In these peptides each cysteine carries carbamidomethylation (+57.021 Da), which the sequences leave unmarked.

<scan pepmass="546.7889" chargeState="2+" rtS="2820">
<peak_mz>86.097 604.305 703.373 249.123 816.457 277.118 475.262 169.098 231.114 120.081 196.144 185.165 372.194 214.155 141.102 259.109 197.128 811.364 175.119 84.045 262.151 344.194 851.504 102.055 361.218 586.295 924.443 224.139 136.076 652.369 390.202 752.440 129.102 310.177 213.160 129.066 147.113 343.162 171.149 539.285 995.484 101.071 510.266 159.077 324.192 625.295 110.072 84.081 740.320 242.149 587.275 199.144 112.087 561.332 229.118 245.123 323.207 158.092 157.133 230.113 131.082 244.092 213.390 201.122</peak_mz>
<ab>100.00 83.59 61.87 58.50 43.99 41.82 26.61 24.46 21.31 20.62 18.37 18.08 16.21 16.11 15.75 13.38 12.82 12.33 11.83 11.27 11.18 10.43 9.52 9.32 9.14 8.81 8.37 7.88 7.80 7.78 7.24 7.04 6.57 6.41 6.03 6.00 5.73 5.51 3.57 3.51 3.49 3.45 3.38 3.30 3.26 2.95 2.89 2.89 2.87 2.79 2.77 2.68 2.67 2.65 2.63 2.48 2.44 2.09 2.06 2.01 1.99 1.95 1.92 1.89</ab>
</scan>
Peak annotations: y1 +R (175.119) | y2 +S (262.151) | y3 +V (361.218) | y4 +N (475.262) | y5 +E (604.305) | y6 +V (703.373) | y7 +L (816.457) | b2 +EF (277.118) | b3 +L (390.202) | y1-17 (158.092) | y2-17 (245.123) | y3-17 (344.194) | y5-18 (586.295) | y5-17 (587.275) | b2-18 (259.109) | b3-18 (372.194) | a1 (102.055) | a2 (249.123) | internal LV-28 (185.165) | internal VE-28 (201.122) | internal LV (213.160) | internal VE (229.118) | internal EN (244.092) | internal VEN (343.162) | imm. E-18 (84.045) | imm. L/I (86.097) | imm. R-17 (112.087) | imm. F (120.081)
Interpretation: EFLVENVSR
Confidence in the match: very high
Could also be: n/a
Formula: C48H77N13O16
Monoisotopic mass: 1091.5611 Da
Precursor mass error: +1.9 ppm
Measured neutral mass: 1091.563 Da
Order not fixed by the main ion series: E1-F2

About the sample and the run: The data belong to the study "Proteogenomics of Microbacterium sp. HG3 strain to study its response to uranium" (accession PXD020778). organism=Microbacterium sp. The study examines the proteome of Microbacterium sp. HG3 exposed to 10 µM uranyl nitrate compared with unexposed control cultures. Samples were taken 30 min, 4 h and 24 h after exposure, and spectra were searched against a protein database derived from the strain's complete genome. Sample details: strain: HG3. For digestion, trypsin was used. For these measurements the instrument was Q Exactive HF.